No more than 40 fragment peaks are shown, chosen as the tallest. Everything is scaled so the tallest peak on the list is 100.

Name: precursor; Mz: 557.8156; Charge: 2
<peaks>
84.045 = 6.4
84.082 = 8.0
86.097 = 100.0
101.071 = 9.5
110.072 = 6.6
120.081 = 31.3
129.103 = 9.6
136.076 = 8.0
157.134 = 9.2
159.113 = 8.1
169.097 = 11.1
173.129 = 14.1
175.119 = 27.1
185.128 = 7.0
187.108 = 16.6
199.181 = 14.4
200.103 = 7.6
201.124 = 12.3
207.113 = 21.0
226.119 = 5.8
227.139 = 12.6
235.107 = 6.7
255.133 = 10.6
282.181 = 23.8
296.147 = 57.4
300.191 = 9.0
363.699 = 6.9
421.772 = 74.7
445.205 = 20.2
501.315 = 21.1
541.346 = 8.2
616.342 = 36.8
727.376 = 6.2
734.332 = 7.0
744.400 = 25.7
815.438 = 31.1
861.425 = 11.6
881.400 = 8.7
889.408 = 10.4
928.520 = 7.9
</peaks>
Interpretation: VSLAQDGGVLR, very high
Mods: none
Intensity explained: 54%
From protein: Tol-Pal system protein TolB (tolB, Q1D0D0)
Location: 105-115
Species: Myxococcus xanthus
Order taken from the database: V1-S2, G7-L10
Fragment assignments:
- 175.119: y1
- 501.315: y5
- 616.342: y6
- 744.400: y7
- 815.438: y8
- 928.520: y9
- 187.108: b2
- 300.191: b3
- 727.376: y7-NH3
- 363.699: y7-H2O++
- 169.097: b2-H2O
- 282.181: b3-H2O
- 159.113: a2
- 157.134: int(LA-CO)
- 173.129: int(SL-CO)
- 185.128: int(LA)
- 200.103: int(AQ)
- 201.124: int(SL)
- 84.045: Q-NH3 immonium
- 86.097: L/I immonium
- 101.071: Q immonium

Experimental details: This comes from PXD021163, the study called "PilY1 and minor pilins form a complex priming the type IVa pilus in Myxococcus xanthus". Source organism: Myxococcus xanthus DK 1622. Recorded for this sample: strain: DK1622 derivative. Cleavage enzyme: trypsin. The measurements were made on Q Exactive.